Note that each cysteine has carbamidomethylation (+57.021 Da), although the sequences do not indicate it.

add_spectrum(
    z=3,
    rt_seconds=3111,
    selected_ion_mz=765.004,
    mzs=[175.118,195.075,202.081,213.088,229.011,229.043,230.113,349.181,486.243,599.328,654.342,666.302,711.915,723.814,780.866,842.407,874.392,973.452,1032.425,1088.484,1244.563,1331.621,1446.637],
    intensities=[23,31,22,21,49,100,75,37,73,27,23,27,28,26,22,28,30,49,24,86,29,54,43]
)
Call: TQSNDTSLDSGVDMNELHSSR
Match confidence: confident, 99%
Modifications: none
Theoretical neutral mass: 2291.9924 Da
Intensity explained: 73%
From protein: Protein FAM171B (FAM171B, Q6P995)
Position in protein: 698-718
Taxon: Homo sapiens
Residues whose order the peaks leave open: T1-Q2, S3-D5, T6-L8, G11-V12, N15-E16
Labelled peaks: 175.118 [y1], 202.081 [int(SN)], 213.088 [b2-NH3], 230.113 [b2], 349.181 [y3], 486.243 [y4], 599.328 [y5], 666.302 [y12++], 723.814 [y13++], 842.407 [y7], 874.392 [y16++], 973.452 [y8], 1032.425 [b10-NH3], 1088.484 [y9], 1244.563 [y11], 1331.621 [y12], 1446.637 [y13]

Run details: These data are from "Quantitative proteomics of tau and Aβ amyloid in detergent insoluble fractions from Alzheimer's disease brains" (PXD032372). The sample originates from Homo sapiens. Sample conditions: material: frontal cortex; clinical group: Alzheimer's disease. Enzyme used for proteolysis: trypsin. Note that the data were acquired on Orbitrap Eclipse with HCD fragmentation.